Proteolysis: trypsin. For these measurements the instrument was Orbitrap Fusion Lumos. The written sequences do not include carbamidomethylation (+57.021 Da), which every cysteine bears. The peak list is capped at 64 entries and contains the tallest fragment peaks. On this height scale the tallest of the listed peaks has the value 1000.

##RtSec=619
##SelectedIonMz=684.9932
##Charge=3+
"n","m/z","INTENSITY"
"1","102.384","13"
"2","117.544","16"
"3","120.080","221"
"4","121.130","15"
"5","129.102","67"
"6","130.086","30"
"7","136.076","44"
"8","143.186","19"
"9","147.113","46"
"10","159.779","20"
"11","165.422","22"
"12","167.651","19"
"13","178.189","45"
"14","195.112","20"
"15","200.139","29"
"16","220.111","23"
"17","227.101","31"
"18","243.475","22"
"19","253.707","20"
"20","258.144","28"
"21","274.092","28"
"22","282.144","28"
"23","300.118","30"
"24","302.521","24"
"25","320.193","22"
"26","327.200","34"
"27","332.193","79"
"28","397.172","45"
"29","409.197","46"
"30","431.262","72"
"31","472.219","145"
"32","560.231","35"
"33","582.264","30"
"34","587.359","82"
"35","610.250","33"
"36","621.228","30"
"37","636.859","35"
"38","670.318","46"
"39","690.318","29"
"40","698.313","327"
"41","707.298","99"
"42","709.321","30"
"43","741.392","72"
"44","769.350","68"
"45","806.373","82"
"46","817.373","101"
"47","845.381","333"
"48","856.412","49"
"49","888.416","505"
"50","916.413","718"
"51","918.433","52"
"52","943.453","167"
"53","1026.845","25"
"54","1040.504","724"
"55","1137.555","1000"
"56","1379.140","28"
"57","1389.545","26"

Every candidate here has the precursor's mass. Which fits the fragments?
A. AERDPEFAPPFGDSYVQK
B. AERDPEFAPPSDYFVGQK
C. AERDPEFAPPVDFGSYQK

Candidate B: AERDPEFAPPSDYFVGQK.

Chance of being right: 0.99
Annotated peaks:
- y(10), 1137.56
- y(9), 1040.50
- b(8), 916.41
- a(8), 888.42
- b(7), 845.38
- b(6), 698.31
- Imm-F, 120.08
- y(8), 943.45
- b(4), 472.22
- internal PPSDYF, 707.30
- y(3), 332.19
- y(4), 431.26
- y(6), 741.39
- y(1)-H2O, 129.10
- y(16)-NH3^2, 918.43
- y(7), 856.41
- a(6), 670.32
- y(1), 147.11
- internal PPSD, 397.17
- Imm-Y, 136.08
- internal PPSDY, 560.23
- internal PSDYF, 610.25
- internal PE, 227.10
- y(1)-NH3, 130.09
- internal PSD, 300.12
- internal PSDYFV, 709.32
- y(2)-NH3, 258.14
- internal PPS, 282.14
- internal PP, 195.11